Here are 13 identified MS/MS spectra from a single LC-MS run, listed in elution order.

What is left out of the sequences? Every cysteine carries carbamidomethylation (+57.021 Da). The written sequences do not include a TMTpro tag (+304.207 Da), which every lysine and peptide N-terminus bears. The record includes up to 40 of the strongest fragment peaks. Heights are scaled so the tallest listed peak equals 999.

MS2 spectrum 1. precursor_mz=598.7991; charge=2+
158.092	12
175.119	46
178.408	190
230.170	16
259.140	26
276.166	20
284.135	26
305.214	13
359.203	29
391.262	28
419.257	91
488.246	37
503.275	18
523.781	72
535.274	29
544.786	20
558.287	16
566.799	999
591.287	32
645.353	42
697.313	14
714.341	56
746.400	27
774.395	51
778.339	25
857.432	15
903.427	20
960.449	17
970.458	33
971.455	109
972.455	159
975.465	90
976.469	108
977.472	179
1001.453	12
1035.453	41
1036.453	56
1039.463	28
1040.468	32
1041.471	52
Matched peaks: 175.119 = y1+ +R, 276.166 = y2+ +T, 778.339 = y6+, 419.257 = b1+ +N, 645.353 = b3+ +PE, 774.395 = b4+ +E, 158.092 = y1-NH3+, 259.140 = y2-NH3+, 359.203 = y3-CH4SO+, 488.246 = y4-CH4SO+, 714.341 = y6-CH4SO+, 857.432 = b5-CH4SO+, 903.427 = b5-H2O+, 391.262 = a1+, 746.400 = a4+, 566.799 = prec-CH4SO++, 305.214 = tag ion
Rank 1: NPEEM(ox)TR
Certainty: fairly high, 90%

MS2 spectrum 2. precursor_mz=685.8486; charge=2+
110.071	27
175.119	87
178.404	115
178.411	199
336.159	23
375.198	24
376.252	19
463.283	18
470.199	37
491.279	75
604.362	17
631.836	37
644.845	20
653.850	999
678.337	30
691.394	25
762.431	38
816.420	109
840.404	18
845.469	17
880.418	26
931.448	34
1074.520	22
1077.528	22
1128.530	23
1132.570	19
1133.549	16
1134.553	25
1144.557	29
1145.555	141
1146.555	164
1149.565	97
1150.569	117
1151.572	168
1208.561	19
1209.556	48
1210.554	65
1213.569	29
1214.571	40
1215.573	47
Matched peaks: 175.119 = y1+ +R, 375.198 = y3+ +AE, 880.418 = y8+, 376.252 = b1+ +A, 491.279 = b2+ +D, 604.362 = b3+ +L, 691.394 = b4+ +S, 762.431 = b5+ +A, 816.420 = y8-CH4SO+, 931.448 = y9-CH4SO+, 845.469 = b6-CH4SO+, 463.283 = a2+, 653.850 = prec-CH4SO++
Rank 1: ADLSAM(ox)SAER
Certainty: fairly high, 90%

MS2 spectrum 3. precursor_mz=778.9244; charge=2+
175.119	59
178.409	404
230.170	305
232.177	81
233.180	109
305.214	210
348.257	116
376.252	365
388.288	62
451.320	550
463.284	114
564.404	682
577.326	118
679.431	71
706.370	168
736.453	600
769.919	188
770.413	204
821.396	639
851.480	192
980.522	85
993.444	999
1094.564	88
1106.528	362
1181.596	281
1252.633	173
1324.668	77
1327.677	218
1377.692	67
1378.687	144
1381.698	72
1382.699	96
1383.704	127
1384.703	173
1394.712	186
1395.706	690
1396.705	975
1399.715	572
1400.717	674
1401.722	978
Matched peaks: 451.320 = y1+ +K, 564.404 = y2+ +I, 679.431 = y3+ +D, 736.453 = y4+ +G, 851.480 = y5+ +D, 980.522 = y6+ +E, 1094.564 = y7+ +N, 1181.596 = y8+ +S, 376.252 = b1+ +A, 463.284 = b2+ +S, 577.326 = b3+ +N, 706.370 = b4+ +E, 821.396 = b5+ +D, 993.444 = b7+ +GD, 1106.528 = b8+ +I, 348.257 = a1+, 769.919 = prec-H2O++, 770.413 = prec-NH3++, 305.214 = tag ion
Rank 1: ASNEDGDIK
Certainty: high, 99%

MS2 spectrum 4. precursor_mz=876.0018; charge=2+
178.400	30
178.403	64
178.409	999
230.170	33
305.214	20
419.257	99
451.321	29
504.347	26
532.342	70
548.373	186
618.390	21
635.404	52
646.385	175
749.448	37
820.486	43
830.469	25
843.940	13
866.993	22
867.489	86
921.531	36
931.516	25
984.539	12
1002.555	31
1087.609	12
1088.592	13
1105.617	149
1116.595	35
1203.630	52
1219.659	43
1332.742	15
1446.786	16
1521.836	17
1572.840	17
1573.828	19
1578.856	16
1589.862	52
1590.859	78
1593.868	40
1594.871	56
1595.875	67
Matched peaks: 451.321 = y1+ +K, 548.373 = y2+ +P, 635.404 = y3+ +S, 749.448 = y4+ +N, 820.486 = y5+ +A, 921.531 = y6+ +T, 1105.617 = y8+ +PS, 1219.659 = y9+ +N, 1332.742 = y10+ +I, 419.257 = b1+ +N, 532.342 = b2+ +I, 646.385 = b3+ +N, 830.469 = b5+ +PS, 931.516 = b6+ +T, 1002.555 = b7+ +A, 1116.595 = b8+ +N, 1203.630 = b9+ +S, 1087.609 = y8-H2O+, 1088.592 = y8-NH3+, 984.539 = b7-H2O+, 504.347 = a2+, 618.390 = a3+, 866.993 = prec-H2O++, 867.489 = prec-NH3++, 305.214 = tag ion
Rank 1: NINPSTANSPK
Certainty: high, 99%

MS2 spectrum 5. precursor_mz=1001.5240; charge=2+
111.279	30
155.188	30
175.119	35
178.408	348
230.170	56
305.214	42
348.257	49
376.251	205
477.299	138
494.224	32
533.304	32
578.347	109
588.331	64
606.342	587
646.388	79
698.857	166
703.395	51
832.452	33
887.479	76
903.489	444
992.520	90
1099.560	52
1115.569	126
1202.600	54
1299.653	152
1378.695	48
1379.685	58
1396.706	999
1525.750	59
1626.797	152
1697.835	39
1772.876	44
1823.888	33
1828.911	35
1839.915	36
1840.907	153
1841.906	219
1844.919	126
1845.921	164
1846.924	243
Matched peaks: 175.119 = y1+ +R, 533.304 = y5+, 646.388 = y6+ +L, 832.452 = y8+ +GE, 903.489 = y9+ +A, 1115.569 = y11+ +PD, 1202.600 = y12+ +S, 1299.653 = y13+ +P, 1396.706 = y14+ +P, 698.857 = y14++, 1525.750 = y15+ +E, 1626.797 = y16+ +T, 376.251 = b1+ +A, 477.299 = b2+ +T, 606.342 = b3+ +E, 703.395 = b4+ +P, 887.479 = b6+ +PS, 1099.560 = b8+ +PD, 1378.695 = y14-H2O+, 1379.685 = y14-NH3+, 588.331 = b3-H2O+, 348.257 = a1+, 578.347 = a3+, 992.520 = prec-H2O++, 494.224 = int(PPSPD), 305.214 = tag ion
Rank 1: ATEPPSPDAGELSLASR
Certainty: high, 99%

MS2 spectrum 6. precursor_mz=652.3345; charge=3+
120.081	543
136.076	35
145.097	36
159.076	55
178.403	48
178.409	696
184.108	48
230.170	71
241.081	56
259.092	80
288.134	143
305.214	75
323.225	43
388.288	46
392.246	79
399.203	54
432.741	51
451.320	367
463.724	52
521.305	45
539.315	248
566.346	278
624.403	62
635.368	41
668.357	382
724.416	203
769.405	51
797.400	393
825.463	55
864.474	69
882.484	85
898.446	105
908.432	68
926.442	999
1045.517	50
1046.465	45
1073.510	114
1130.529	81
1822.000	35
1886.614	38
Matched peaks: 451.320 = y1+ +K, 566.346 = y2+ +D, 724.416 = y4+ +AS, 825.463 = y5+ +T, 882.484 = y6+ +G, 392.246 = b1+ +S, 539.315 = b2+ +F, 668.357 = b3+ +E, 797.400 = b4+ +E, 926.442 = b5+ +E, 1073.510 = b6+ +F, 1130.529 = b7+ +G, 635.368 = y3-H2O+, 864.474 = y6-H2O+, 432.741 = y6-H2O++, 521.305 = b2-H2O+, 908.432 = b5-H2O+, 769.405 = a4+, 898.446 = a5+, 1045.517 = a6+, 159.076 = int(GT), 241.081 = int(EE-H2O), 259.092 = int(EE), 120.081 = immonium F, 305.214 = tag ion
Rank 1: SFEEEFGTASDK
Certainty: high, 99%

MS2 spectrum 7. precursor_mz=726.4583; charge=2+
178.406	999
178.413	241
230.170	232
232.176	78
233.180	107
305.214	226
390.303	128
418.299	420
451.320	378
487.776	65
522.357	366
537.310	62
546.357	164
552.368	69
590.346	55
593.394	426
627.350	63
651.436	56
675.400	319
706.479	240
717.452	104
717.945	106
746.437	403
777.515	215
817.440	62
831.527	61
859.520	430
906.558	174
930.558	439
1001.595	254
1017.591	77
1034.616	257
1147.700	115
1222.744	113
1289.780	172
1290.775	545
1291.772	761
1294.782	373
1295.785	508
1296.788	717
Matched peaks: 451.320 = y1+ +K, 522.357 = y2+ +A, 593.394 = y3+ +A, 706.479 = y4+ +L, 777.515 = y5+ +A, 906.558 = y6+ +E, 1034.616 = y7+ +Q, 418.299 = b1+ +L, 546.357 = b2+ +Q, 675.400 = b3+ +E, 746.437 = b4+ +A, 859.520 = b5+ +L, 930.558 = b6+ +A, 1001.595 = b7+ +A, 1017.591 = y7-NH3+, 390.303 = a1+, 831.527 = a5+, 717.452 = prec-H2O++, 717.945 = prec-NH3++, 305.214 = tag ion
Rank 1: LQEALAAK
Certainty: high, 99%

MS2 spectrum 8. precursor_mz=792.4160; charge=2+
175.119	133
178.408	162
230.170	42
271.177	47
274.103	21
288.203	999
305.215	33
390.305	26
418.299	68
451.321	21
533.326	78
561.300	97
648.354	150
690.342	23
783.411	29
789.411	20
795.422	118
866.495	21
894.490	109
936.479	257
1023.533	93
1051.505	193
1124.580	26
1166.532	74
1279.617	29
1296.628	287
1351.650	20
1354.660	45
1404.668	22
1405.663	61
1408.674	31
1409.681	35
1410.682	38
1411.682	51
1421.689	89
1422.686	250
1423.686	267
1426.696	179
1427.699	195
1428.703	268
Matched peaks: 175.119 = y1+ +R, 288.203 = y2+ +I, 561.300 = y5+ +TGD, 690.342 = y6+ +E, 789.411 = y7+ +V, 936.479 = y8+ +F, 1051.505 = y9+ +D, 1166.532 = y10+ +D, 418.299 = b1+ +L, 533.326 = b2+ +D, 648.354 = b3+ +D, 795.422 = b4+ +F, 894.490 = b5+ +V, 1023.533 = b6+ +E, 1124.580 = b7+ +T, 1296.628 = b9+ +GD, 271.177 = y2-NH3+, 390.305 = a1+, 866.495 = a5+, 783.411 = prec-H2O++, 274.103 = int(TGD), 305.215 = tag ion
Rank 1: LDDFVETGDIR
Certainty: high, 99%

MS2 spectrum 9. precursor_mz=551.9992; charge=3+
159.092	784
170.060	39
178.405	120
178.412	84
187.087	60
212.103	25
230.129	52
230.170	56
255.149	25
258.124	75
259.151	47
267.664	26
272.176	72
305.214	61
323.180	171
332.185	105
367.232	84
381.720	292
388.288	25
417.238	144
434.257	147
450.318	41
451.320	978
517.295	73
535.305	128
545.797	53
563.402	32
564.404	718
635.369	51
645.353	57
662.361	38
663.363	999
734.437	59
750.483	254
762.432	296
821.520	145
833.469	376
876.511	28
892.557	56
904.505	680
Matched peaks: 451.320 = y1+ +K, 564.404 = y2+ +L, 750.483 = y3+ +W, 821.520 = y4+ +A, 892.557 = y5+ +A, 434.257 = b1+ +E, 535.305 = b2+ +T, 663.363 = b3+ +Q, 762.432 = b4+ +V, 833.469 = b5+ +A, 904.505 = b6+ +A, 367.232 = y3-NH3++, 517.295 = b2-H2O+, 645.353 = b3-H2O+, 635.369 = a3+, 734.437 = a4+, 876.511 = a6+, 230.129 = int(AW-CO), 258.124 = int(AW), 159.092 = immonium W, 305.214 = tag ion
Rank 1: ETQVAAWLK
Certainty: high, 99%

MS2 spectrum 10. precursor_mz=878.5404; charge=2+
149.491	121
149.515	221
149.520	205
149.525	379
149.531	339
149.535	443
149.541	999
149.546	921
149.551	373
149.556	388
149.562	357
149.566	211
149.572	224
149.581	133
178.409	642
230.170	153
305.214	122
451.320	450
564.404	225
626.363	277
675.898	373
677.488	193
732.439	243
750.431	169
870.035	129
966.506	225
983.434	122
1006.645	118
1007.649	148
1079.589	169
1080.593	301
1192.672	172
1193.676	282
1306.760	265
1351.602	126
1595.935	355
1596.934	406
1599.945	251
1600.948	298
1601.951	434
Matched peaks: 451.320 = y1+ +K, 564.404 = y2+ +L, 677.488 = y3+ +L, 1006.645 = y6+ +SEI, 750.431 = b5+, 966.506 = b7+ +SE, 1079.589 = b8+ +I, 1192.672 = b9+ +L, 305.214 = tag ion, 1007.649 = y6+ iso1
Rank 1: STTGVSEILLK
Certainty: high, 99%

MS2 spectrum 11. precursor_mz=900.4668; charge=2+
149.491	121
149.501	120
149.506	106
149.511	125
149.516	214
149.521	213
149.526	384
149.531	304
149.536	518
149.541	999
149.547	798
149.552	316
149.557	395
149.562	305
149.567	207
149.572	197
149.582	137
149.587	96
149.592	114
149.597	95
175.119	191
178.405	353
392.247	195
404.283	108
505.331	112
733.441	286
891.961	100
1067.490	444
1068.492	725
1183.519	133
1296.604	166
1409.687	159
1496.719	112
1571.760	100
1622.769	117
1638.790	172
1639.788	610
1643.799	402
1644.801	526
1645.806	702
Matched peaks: 175.119 = y1+ +R, 1067.490 = y8+, 392.247 = b1+ +S, 505.331 = b2+ +I, 733.441 = b4+ +LD
Rank 1: SILDWTSFNQER
Certainty: fairly high, 90%

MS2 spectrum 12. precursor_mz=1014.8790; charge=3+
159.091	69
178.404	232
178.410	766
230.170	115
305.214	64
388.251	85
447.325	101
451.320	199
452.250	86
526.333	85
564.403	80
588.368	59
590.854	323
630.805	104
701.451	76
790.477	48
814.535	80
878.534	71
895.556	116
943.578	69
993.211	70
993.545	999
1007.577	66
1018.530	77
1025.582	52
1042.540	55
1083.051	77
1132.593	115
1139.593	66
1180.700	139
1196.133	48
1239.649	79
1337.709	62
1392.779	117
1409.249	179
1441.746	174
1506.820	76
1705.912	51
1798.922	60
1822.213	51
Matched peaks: 451.320 = y1+ +K, 564.403 = y2+ +L, 895.556 = y5+ +PSF, 526.333 = y6++ +R, 1180.700 = y7+ +E, 590.854 = y7++, 1392.779 = y9+ +PD, 1506.820 = y10+ +N, 1705.912 = y12+ +AQ, 1018.530 = y15++ +SGW, 1083.051 = y16++ +E, 1139.593 = y17++ +I, 1196.133 = y18++ +L, 1239.649 = y19++ +S, 452.250 = b1+ +M(ox), 878.534 = b5+, 1007.577 = b6+ +E, 1337.709 = b9+ +SGW, 588.368 = b3-CH4SO+, 701.451 = b4-CH4SO+, 814.535 = b5-CH4SO+, 943.578 = b6-CH4SO+, 1798.922 = b14-CH4SO+, 993.545 = prec-CH4SO+++, 159.091 = immonium W, 305.214 = tag ion
Rank 1: M(ox)ISLIESGWAQNPDERPSFLK
Certainty: high, 99%

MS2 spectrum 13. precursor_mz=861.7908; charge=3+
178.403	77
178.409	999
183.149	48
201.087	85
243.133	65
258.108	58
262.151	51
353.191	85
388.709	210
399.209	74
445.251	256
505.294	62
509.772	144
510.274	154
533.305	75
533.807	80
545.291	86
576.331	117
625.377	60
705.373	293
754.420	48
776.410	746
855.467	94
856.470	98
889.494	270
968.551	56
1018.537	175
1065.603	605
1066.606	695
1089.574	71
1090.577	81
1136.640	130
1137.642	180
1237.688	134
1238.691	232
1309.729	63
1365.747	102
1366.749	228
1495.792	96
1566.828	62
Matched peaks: 262.151 = y2+ +SR, 399.209 = y3+ +H, 625.377 = y5+ +LL, 754.420 = y6+ +E, 855.467 = y7+ +T, 968.551 = y8+ +L, 1065.603 = y9+ +P, 533.305 = y9++, 1136.640 = y10+ +A, 1237.688 = y11+ +T, 1365.747 = y13+ +GA, 505.294 = b2+ +EA, 576.331 = b3+ +A, 705.373 = b4+ +E, 776.410 = b5+ +A, 889.494 = b6+ +I, 1018.537 = b7+ +E, 1089.574 = b8+ +A, 201.087 = int(AE), 243.133 = int(IE), 258.108 = int(AEG), 533.807 = y9++ iso1, 856.470 = y7+ iso1, 1066.606 = y9+ iso1, 1090.577 = b8+ iso1, 1137.642 = y10+ iso1
Rank 1: EAAEAIEAEGATAPLTELLHSR
Certainty: high, 99%

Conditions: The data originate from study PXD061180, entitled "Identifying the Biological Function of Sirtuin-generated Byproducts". Source species: Homo sapiens. Conditions of this sample: strain: HCT116; material: cell lysate; extract: soluble fraction after 48-58 °C heat gradient; multiplexed treatments: water control, O-acetyl-ADP-ribose, ADP-ribose, nicotinamide, NAD, AMP (1 mM each). Digestion was done with trypsin. The instrument was Orbitrap Fusion Lumos, and the fragmentation method was HCD.